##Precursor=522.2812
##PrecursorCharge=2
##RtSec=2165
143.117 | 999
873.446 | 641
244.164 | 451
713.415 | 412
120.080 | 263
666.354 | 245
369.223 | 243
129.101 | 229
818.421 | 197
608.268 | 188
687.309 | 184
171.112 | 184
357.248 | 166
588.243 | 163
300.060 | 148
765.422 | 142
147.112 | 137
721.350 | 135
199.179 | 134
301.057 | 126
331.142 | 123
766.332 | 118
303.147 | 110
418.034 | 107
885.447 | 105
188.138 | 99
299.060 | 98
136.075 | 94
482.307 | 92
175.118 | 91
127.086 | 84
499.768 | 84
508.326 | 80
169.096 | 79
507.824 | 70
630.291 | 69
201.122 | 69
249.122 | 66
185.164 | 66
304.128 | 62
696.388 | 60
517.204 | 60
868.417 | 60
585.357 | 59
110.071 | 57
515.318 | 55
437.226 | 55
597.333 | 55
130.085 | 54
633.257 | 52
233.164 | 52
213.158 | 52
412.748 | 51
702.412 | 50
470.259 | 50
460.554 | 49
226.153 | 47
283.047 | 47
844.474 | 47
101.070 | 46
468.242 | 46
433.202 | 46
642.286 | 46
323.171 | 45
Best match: [Carbamidomethyl]-IC[Carbamidomethyl]QEVLPK - 90%
Share of listed intensity explained: 52%; Cleavages seen: 7 of 7; Protein match: Protein NipSnap homolog 2 (NIPSNAP2, O75323); Protein positions: 92-99; Taxon: Homo sapiens
Explained peaks:
101.070	immonium Q
129.101	y1-H2O
130.085	y1-NH3
143.117	a1
147.112	y1
171.112	b1
185.164	internal VL-CO
213.158	internal VL
226.153	y2-H2O
244.164	y2
303.147	a2
331.142	b2
357.248	y3
437.226	y7(2+)
470.259	internal QEVL
517.204	internal C[Carbamidomethyl]QEV
585.357	y5
588.243	b4
687.309	b5
696.388	y6-NH3
713.415	y6
873.446	y7

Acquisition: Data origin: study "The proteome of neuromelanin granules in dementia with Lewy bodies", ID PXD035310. The sample under study is from Homo sapiens. The protease here was trypsin. Acquisition: HCD on Orbitrap Fusion Lumos.